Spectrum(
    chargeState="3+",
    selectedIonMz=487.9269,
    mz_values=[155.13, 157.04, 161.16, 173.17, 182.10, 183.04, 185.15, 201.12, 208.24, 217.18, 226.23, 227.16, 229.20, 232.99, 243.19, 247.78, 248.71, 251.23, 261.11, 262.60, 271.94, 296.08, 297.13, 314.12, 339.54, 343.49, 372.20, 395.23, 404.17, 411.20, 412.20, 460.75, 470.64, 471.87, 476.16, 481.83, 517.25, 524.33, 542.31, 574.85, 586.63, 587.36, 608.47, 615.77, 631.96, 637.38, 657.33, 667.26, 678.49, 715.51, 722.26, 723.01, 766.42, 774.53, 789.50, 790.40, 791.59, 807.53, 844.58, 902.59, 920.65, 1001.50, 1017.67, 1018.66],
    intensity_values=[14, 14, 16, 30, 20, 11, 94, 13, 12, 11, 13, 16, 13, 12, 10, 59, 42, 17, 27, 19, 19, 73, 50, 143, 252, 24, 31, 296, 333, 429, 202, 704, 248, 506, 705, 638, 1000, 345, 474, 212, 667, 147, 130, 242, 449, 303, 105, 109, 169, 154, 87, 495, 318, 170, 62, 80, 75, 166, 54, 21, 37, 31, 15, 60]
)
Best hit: QANDIIEK[+8.0142]DLER[+10.0083] (99%)
Modifications: a heavy SILAC label on K8 and a heavy SILAC label on R12; Elemental formula: C48[13C]12H102N12[15N]6O23; Calculated mass: 1460.7590 Da; Matched intensity: 46%; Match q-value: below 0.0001; Protein match: Adenylosuccinate lyase (purB, Q99SX9)
Annotated peaks: 182.10 is b2-H2O, 185.15 is y1, 314.12 is b3 or y2, 395.23 is y6-H2O++, 404.17 is y6++, 411.20 is b4-H2O, 460.75 is y7++ or b8++, 517.25 is y8++, 524.33 is b5-H2O or y4-H2O, 542.31 is y4 or b5, 574.85 is y9++ or b10++, 631.96 is y10++, 667.26 is y11++, 678.49 is y5, 789.50 is y6-H2O, 790.40 is y6-NH3, 807.53 is y6, 1018.66 is b9-NH3

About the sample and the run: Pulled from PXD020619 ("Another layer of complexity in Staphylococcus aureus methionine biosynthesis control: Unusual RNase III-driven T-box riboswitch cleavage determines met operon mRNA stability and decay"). The analysed material came from Staphylococcus aureus subsp. aureus str. Newman. Recorded for this sample: strain: Newman; material: cells; medium: chemically defined medium without methionine; treatment: methionine addition after methionine deprivation; dose: 10 mM methionine. Digestion of the proteins employed trypsin. MS2 resolution: low (0.5 m/z tolerance).